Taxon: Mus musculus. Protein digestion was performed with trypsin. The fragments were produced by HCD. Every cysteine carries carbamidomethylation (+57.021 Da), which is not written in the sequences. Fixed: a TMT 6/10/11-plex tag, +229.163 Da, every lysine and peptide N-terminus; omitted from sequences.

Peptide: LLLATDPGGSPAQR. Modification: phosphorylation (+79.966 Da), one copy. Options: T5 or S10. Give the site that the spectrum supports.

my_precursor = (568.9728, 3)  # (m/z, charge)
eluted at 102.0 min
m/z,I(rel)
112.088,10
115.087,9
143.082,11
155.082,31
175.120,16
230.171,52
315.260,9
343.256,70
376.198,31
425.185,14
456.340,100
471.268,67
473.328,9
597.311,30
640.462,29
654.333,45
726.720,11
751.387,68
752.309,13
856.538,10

The site of modification is S10; the peptide is LLLATDPGGS(+79.97)PAQR. y(8)^2+ at 425.185, y(7) at 752.309 and b(6) at 856.538 will fit S10 but will not fit T5.

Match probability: 0.99
Interpreted peaks: {"175.120": "y(1)", "471.268": "y(4)", "752.309": "y(7)", "425.185": "y(8)^2+", "343.256": "b(1)", "456.340": "b(2)", "640.462": "b(4)", "856.538": "b(6)", "597.311": "y(6)-H3PO4", "654.333": "y(7)-H3PO4", "751.387": "y(8)-H3PO4", "376.198": "y(8)-H3PO4^2+", "315.260": "a(1)", "155.082": "int. PG", "112.088": "imm(R-NH3)", "230.171": "cleaved tag"}